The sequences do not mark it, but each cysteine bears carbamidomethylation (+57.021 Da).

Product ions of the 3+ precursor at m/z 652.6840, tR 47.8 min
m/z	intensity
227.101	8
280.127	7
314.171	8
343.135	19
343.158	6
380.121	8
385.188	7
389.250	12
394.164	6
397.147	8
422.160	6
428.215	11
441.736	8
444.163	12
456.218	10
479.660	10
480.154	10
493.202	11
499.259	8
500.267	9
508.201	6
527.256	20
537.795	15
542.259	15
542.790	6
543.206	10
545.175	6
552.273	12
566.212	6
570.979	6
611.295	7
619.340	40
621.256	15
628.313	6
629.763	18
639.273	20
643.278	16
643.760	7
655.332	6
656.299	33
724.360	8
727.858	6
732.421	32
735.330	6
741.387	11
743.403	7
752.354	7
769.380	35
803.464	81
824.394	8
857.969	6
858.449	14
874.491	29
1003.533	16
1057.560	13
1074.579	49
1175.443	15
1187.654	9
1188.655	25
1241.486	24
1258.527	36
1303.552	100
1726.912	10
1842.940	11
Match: IEANNNIIAEAAITENKK
Reliability: firm
Modified residues: none
Formula: C83H142N24O30
Precursor error: -1.1 ppm
Bond coverage: 13 of 17
Observed mass: 1955.030 Da
Order not shown by the fragments: E2-A3, T14-E15, N16-K18
Assigned peaks: 314.171 b3, 343.135 internal NNN, 343.158 internal AEAA, 389.250 y3, 428.215 b4, 456.218 internal NNNI, 537.795 y10(2+), 542.259 b5, 619.340 y5, 639.273 b6-NH3, 656.299 b6, 732.421 y6, 741.387 a7, 752.354 b7-NH3, 769.380 b7, 803.464 y7, 874.491 y8, 1003.533 y9, 1057.560 y10-NH3, 1074.579 y10, 1187.654 y11, 1842.940 y17

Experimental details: Protein digestion was performed with trypsin. Spectrometer: timsTOF Pro.